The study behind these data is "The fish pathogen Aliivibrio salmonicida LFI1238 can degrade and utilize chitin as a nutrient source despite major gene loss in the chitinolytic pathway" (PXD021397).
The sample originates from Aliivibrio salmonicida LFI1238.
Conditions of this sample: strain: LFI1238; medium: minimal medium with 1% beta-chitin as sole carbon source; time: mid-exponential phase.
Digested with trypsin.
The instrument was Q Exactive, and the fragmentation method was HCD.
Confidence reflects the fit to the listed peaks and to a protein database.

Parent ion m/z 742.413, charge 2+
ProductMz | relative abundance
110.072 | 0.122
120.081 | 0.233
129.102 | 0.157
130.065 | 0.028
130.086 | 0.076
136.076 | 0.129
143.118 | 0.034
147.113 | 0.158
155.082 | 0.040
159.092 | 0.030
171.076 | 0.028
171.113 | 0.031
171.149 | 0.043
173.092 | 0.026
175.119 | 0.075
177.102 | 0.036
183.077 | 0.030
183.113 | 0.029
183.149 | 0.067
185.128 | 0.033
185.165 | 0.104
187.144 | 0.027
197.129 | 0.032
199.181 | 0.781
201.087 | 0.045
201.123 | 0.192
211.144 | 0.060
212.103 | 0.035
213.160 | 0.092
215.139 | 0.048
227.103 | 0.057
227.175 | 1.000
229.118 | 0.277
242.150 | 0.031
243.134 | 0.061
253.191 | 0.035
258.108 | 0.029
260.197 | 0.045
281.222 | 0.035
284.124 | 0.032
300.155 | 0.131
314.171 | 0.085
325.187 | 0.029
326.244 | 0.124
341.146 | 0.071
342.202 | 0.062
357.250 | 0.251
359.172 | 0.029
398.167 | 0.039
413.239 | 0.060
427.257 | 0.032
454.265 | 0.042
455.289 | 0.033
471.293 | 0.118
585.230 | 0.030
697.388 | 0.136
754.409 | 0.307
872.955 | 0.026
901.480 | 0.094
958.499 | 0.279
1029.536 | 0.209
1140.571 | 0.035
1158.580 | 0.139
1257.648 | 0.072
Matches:
1. LLVEAGFGPENPLK, confident
PTMs: none
Formula: C69H110N16O20
Matched intensity: 85%
Backbone bonds with an ion: 11 of 13
Organism: Aliivibrio salmonicida
Observed mass: 1482.811 Da
Matched peaks: b2 227.175 | a2 199.181 | y7 754.409 | y9 958.499 | int. VE 229.118 | y3 357.250 | imm. F 120.081 | y10 1029.536 | int. VE-CO 201.123 | y1 147.113 | y1-H2O 129.102 | y11 1158.580 | y6 697.388 | int. VEA 300.155 | b3 326.244 | y4 471.293 | int. LV-CO 185.165 | y8 901.480 | int. LV 213.160 | y1-NH3 130.086 | y12 1257.648 | int. PEN 341.146 | int. PL-CO 183.149 | int. LVE 342.202 | int. PL 211.144 | int. LVEA 413.239 | int. PE 227.103 | int. EA 201.087 | y2 260.197 | y4-NH3 454.265 | int. GP 155.082 | int. GPEN 398.167 | int. NP 212.103 | y11-H2O 1140.571 | b4 455.289 | int. GPE 284.124 | int. EA-H2O 183.077 | int. NPL 325.187 | int. EAG 258.108 | int. GFGP 359.172 | int. EA-CO 173.092